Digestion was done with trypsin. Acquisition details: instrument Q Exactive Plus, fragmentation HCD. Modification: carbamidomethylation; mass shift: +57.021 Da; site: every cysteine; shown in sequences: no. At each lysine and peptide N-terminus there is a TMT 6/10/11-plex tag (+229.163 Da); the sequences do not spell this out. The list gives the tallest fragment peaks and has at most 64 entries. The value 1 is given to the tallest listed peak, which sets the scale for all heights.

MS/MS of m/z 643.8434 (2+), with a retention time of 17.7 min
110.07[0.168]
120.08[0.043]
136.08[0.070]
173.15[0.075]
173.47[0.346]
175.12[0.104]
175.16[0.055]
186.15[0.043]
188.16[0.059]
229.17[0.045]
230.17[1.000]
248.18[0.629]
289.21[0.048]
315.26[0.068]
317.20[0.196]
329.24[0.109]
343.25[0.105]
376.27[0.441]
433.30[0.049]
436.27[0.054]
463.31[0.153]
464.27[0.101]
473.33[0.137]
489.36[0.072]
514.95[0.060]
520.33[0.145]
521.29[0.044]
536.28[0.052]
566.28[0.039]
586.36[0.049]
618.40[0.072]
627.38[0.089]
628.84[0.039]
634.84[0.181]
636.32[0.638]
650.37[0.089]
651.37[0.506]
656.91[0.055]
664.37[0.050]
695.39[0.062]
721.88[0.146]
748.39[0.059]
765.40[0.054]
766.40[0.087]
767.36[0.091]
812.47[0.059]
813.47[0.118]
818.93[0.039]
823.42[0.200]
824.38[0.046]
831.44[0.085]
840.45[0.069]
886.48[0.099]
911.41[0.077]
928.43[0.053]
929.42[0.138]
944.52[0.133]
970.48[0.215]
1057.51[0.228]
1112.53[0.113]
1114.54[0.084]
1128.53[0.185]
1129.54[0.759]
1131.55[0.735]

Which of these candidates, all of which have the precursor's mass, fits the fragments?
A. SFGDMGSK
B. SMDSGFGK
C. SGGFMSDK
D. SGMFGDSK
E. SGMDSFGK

Answer: A

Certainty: very strong, 99%
Fragment ions:
120.08	imm(F)
230.17	intact tag
289.21	a1+
317.20	b1+
376.27	y1+
436.27	a2+
463.31	y2+
464.27	b2+
520.33	y3+
521.29	b3+
634.84	precursor-H2O++
636.32	b4+
651.37	y4+
748.39	y5-H2O+
766.40	y5+
767.36	b5+
823.42	y6+
824.38	b6+
911.41	b7+
970.48	y7+